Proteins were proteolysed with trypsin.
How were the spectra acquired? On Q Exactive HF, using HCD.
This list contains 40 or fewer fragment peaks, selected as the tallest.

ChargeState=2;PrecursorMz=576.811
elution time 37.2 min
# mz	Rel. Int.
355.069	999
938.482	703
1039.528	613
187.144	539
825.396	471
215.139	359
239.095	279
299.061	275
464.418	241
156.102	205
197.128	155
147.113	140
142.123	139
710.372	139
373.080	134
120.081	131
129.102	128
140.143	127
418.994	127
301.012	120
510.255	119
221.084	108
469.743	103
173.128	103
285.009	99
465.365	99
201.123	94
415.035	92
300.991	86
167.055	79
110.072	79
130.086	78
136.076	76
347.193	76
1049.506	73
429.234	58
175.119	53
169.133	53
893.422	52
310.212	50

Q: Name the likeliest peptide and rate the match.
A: ITLDK[Lactyl]YAEK (prob. 0.90)

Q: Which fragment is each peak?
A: y1-H2O+ 129.102 | y1-NH3+ 130.086 | imm Y 136.076 | y1+ 147.113 | a2+ 187.144 | b2-H2O+ 197.128 | b2+ 215.139 | b3-H2O+ 310.212 | y3+ 347.193 | internal LDK[Lactyl] 429.234 | y7++ 469.743 | y4+ 510.255 | y5+ 710.372 | y6+ 825.396 | y7+ 938.482 | y8+ 1039.528

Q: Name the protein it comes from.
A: 2-oxoglutarate dehydrogenase complex component E1 (LOC113217677, A0A6J1TRZ1, Frankliniella occidentalis), residues 544 to 552.

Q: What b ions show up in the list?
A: b2.

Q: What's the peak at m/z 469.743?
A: You are looking at y7++ at m/z 469.743, which corresponds to the last 7 residues (LDKYAEK), charge 2+.